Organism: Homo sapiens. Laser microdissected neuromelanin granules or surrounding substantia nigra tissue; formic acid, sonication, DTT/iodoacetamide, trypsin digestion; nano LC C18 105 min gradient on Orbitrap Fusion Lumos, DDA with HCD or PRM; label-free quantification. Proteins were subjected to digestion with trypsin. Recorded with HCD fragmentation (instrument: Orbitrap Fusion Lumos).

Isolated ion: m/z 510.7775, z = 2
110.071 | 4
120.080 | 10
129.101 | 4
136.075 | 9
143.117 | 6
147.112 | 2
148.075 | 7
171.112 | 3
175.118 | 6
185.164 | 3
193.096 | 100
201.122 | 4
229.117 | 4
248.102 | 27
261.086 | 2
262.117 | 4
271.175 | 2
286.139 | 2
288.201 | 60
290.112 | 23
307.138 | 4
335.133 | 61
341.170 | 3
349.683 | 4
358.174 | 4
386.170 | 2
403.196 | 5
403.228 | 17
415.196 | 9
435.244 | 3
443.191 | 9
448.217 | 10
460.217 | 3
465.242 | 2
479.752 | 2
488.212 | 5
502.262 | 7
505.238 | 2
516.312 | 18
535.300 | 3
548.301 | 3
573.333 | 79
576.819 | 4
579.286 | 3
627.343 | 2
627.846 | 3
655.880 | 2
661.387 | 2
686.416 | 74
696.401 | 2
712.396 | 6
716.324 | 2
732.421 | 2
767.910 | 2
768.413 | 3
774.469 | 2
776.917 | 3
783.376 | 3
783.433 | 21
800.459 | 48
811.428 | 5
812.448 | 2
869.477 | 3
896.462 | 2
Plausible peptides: {"(cam)-YNLGLDLR": "90%"}
Modified residues: carbamidomethylation on the N-terminus; Molecular formula: C45H73N13O14; Error: +0.4 ppm; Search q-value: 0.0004
Labelled peaks: 175.118 (y1); 288.201 (y2); 403.228 (y3); 516.312 (y4); 573.333 (y5); 686.416 (y6); 800.459 (y7); 335.133 (b2); 448.217 (b3); 505.238 (b4); 271.175 (y2-NH3); 783.433 (y7-NH3); 488.212 (b4-NH3); 716.324 (b6-NH3); 193.096 (a1); 307.138 (a2); 502.262 (precursor-NH3 2+); 143.117 (internal-LG-CO); 171.112 (internal-LG); 201.122 (internal-LD-CO); 229.117 (internal-LD); 286.139 (internal-GLD); 136.075 (immonium Y)